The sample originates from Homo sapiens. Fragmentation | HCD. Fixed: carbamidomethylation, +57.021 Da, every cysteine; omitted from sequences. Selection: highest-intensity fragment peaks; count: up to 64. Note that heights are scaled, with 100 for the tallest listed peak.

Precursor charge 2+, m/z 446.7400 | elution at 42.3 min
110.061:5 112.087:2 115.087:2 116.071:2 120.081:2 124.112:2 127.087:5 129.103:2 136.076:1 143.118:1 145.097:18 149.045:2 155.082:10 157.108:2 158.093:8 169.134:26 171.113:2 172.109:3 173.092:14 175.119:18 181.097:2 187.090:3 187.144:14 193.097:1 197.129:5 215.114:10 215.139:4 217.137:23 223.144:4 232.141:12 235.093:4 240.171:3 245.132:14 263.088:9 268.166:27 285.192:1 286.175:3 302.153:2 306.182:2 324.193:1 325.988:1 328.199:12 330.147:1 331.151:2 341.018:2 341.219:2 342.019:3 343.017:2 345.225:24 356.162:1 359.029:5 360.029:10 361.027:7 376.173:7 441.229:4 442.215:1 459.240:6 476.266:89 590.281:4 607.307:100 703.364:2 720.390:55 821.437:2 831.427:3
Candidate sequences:
- ATLMMLGR (prob. 99%)
Modified residues: none
Chemical formula: C37H69N11O10S2
Bond coverage: 7 of 7
Protein: DnaJ homolog subfamily C member 7 (DNAJC7, Q99615)
Position in protein: 70-77
Fragment assignments:
* 607.307 = y5+
* 476.266 = y4+
* 720.390 = y6+
* 268.166 = b3-H2O+
* 345.225 = y3+
* 217.137 = LM-CO internal
* 145.097 = a2+
* 175.119 = y1+
* 245.132 = LM internal
* 187.144 = TL-CO internal
* 173.092 = b2+
* 232.141 = y2+
* 328.199 = y3-NH3+
* 155.082 = b2-H2O+
* 215.114 = y2-NH3+
* 263.088 = MM internal
* 158.093 = y1-NH3+
* 376.173 = LMM internal
* 459.240 = y4-NH3+
* 197.129 = TL-H2O internal
* 215.139 = TL internal
* 235.093 = MM-CO internal
* 590.281 = y5-NH3+
* 286.175 = b3+
* 703.364 = y6-NH3+
* 821.437 = y7+
* 302.153 = MLG internal
* 112.087 = immonium R-NH3
* 171.113 = LG internal
* 157.108 = y1-H2O+
* 143.118 = LG-CO internal